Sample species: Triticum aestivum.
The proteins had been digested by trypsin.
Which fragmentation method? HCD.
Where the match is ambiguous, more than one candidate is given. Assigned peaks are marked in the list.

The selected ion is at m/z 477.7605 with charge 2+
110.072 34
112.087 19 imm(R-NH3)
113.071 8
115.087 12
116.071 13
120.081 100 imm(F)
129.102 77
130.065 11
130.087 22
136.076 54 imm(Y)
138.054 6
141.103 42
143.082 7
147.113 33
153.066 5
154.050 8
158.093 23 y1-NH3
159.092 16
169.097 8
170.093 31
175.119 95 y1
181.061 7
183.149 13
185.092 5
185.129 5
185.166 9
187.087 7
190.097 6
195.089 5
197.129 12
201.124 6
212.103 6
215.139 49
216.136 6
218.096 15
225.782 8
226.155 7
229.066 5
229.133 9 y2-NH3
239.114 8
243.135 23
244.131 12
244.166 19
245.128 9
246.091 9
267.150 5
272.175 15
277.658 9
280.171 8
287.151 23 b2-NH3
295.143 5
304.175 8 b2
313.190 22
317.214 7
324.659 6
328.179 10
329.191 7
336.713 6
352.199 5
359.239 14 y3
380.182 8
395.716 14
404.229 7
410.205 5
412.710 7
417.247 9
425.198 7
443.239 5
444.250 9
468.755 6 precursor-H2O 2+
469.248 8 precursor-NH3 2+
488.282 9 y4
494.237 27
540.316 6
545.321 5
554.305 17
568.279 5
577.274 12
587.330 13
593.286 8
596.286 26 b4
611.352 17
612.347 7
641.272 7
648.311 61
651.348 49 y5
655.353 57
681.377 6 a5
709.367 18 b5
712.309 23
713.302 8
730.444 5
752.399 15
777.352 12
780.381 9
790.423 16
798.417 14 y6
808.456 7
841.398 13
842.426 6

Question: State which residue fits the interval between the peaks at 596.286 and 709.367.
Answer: A difference of 113.081 is observed; it matches leucine or isoleucine (L/I), residue mass 113.084.

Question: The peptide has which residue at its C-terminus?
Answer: Arginine [R].

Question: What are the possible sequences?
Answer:
#1 RFYEIAR | confident